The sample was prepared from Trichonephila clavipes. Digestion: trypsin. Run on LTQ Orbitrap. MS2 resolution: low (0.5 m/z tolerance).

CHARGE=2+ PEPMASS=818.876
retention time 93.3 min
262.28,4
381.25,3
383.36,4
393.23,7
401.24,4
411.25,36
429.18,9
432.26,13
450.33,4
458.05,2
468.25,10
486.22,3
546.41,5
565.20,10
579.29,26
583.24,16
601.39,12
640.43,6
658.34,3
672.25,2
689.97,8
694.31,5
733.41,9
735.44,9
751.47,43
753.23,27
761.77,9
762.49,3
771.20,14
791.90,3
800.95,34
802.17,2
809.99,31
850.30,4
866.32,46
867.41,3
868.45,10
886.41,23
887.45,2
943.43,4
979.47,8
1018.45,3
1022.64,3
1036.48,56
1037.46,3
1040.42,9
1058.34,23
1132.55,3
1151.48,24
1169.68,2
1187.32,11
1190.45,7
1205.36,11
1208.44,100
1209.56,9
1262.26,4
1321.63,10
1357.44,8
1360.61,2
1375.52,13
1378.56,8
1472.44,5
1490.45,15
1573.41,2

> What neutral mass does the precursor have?
1635.737 Da, found by subtracting 1.00728 from the m/z and multiplying the difference by 2.

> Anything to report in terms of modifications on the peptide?
Modifications to report: none.

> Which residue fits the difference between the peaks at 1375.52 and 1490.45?
That is a gap of 114.93, so it matches aspartate (D) (residue mass 115.03).

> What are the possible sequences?
GGGSGLGDGLDGDFGLDK, firm, 99%

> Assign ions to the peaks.
mz,ion
1208.44,y_12
1036.48,y_10
866.32,y_8
751.47,y_7
411.25,b_6-H2O
809.99,prec-H2O²⁺
753.23,b_10-H2O
579.29,y_5
1151.48,y_11
886.41,b_11
1058.34,b_13
583.24,b_8-H2O
1490.45,b_17
771.20,b_10
432.26,y_4
1375.52,b_16
601.39,b_8
1205.36,b_14
1187.32,b_14-H2O
868.45,b_11-H2O
468.25,b_7-H2O
1321.63,y_13
1040.42,b_13-H2O
1209.56,y_12+i
733.41,y_15²⁺ or y_7-H2O
429.18,b_6
761.77,y_16²⁺
1357.44,b_16-H2O
1378.56,y_14
979.47,y_9
689.97,y_14²⁺
1190.45,y_12-H2O
640.43,b_9-H2O
694.31,y_6
262.28,y_2
401.24,a_6
943.43,b_12
486.22,b_7
1037.46,y_10+i
1018.45,y_10-H2O
658.34,b_9
867.41,y_8+i
1360.61,y_14-H2O
887.45,b_11+i
458.05,a_7